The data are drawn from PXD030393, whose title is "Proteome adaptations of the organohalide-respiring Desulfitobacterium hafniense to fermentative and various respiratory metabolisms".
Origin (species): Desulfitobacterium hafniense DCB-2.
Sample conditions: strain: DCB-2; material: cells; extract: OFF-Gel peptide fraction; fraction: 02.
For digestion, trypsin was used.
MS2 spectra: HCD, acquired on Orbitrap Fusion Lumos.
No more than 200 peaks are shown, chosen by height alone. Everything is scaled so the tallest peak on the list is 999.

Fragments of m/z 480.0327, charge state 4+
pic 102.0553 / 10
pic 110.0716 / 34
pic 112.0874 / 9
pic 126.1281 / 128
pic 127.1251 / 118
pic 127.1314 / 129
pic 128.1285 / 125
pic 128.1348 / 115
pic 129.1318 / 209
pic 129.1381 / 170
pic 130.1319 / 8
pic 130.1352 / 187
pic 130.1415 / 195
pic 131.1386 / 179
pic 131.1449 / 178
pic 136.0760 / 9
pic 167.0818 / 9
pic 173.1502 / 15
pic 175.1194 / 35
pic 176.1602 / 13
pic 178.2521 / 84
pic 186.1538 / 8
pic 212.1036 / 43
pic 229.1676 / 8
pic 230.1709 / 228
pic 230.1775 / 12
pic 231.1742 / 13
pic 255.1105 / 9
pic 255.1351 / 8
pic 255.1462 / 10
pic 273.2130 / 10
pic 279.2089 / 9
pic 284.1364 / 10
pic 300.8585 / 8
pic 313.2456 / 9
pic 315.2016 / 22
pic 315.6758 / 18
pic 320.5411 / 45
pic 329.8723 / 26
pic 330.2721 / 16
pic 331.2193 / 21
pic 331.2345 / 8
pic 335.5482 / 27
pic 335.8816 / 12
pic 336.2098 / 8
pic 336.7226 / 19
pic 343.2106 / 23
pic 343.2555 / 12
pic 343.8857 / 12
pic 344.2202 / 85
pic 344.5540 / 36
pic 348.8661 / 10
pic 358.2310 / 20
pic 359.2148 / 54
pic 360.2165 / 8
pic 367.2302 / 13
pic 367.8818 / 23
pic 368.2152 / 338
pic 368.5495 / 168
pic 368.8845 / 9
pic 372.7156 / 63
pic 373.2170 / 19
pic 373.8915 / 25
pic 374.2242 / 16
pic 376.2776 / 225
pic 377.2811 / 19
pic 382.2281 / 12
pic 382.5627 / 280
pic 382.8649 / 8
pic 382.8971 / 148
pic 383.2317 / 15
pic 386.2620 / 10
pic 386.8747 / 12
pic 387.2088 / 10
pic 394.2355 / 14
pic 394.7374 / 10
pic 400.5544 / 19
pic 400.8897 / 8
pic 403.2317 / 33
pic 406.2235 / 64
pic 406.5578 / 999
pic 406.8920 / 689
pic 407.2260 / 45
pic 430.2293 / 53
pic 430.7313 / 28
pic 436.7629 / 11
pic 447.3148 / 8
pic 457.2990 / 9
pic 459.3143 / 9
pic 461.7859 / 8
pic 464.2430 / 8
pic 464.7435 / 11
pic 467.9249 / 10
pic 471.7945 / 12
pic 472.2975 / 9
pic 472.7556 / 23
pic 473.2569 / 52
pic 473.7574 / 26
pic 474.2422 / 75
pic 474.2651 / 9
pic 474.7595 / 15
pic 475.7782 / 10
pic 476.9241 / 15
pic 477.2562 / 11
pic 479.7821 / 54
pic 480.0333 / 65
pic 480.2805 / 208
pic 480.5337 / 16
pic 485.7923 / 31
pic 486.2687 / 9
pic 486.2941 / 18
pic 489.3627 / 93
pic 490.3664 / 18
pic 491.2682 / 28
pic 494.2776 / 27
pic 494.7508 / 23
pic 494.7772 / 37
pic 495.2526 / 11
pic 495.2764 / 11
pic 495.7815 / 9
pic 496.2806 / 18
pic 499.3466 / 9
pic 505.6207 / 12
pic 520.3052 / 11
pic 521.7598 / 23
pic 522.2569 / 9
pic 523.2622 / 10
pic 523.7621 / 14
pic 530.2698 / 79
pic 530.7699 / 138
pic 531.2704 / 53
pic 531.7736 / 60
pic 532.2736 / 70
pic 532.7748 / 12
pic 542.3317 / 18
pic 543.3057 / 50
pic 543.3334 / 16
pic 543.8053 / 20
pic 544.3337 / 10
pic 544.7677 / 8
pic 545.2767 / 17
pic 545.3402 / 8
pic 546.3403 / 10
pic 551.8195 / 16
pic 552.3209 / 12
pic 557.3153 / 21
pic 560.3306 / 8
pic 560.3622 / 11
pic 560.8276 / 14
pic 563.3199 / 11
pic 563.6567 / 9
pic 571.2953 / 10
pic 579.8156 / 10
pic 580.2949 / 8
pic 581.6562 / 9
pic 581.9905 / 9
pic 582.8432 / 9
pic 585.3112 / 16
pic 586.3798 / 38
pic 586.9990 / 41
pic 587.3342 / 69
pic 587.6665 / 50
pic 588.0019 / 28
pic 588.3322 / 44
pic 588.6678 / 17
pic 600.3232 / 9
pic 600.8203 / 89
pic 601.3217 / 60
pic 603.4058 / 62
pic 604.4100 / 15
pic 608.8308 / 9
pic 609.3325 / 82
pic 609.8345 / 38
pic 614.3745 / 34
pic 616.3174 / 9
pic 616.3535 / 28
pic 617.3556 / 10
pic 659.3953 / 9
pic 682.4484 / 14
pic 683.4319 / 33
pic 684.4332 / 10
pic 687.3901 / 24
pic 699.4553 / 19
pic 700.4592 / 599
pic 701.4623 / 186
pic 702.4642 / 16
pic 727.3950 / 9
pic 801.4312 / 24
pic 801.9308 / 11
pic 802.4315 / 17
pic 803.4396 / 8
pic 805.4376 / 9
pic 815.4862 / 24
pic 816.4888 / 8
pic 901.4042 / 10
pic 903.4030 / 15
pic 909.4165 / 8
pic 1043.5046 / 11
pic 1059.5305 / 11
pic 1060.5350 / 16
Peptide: [TMT6plex]-EDRK[TMT6plex]DDPNLK[TMT6plex]
Conf.: 99%
Formula: C74[13C]12H144N19[15N]3O26 | Error: +4.2 ppm | Intensity explained: 65% | Bonds covered: 9 of 9 | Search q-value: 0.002 | From protein: Lipoprotein (Dhaf_1485, B8FP12) | Position in protein: 245-254 | Taxon: Desulfitobacterium hafniense | Precursor neutral mass: 1916.102 Da | Order not shown by the fragments: none
Assignments:
imm(E): 102.0553
imm(R-NH3): 112.0874
reporter: 126.1281
reporter: 127.1251
reporter: 127.1314
reporter: 128.1285
reporter: 128.1348
reporter: 129.1318
reporter: 129.1381
reporter: 130.1319
reporter: 130.1352
reporter: 130.1415
reporter: 131.1386
reporter: 131.1449
PN internal: 212.1036
cleaved tag: 230.1709
cleaved tag M+1: 231.1742
b_3^2+: 315.6758
b_4^3+: 329.8723
a_1: 331.2193
b_1: 359.2148
b_1 M+1: 360.2165
b_5^3+: 368.2152
b_5^3+ M+1: 368.5495
b_5^3+ M+2: 368.8845
y_1: 376.2776
y_1 M+1: 377.2811
b_6^3+: 406.5578
b_6^3+ M+1: 406.8920
b_6^3+ M+2: 407.2260
b_2: 474.2422
prec-NH3^4+: 475.7782
b_8^3+: 476.9241
b_8^3+ M+1: 477.2562
prec^4+: 480.0333
b_4-NH3^2+: 485.7923
b_4-NH3^2+ M+1: 486.2941
y_2: 489.3627
y_2 M+1: 490.3664
y_9^3+: 520.3052
b_5-NH3^2+: 543.3057
b_5-NH3^2+ M+1: 543.8053
b_5^2+: 551.8195
b_5^2+ M+1: 552.3209
y_3-NH3: 586.3798
b_6-H2O^2+: 600.3232
b_6-NH3^2+: 600.8203
b_6-NH3^2+ M+1: 601.3217
y_3: 603.4058
y_3 M+1: 604.4100
b_6^2+: 609.3325
b_6^2+ M+1: 609.8345
y_4-H2O: 682.4484
y_4-NH3: 683.4319
y_4-NH3 M+1: 684.4332
y_4: 700.4592
y_4 M+1: 701.4623
y_4 M+2: 702.4642
y_5: 815.4862
y_5 M+1: 816.4888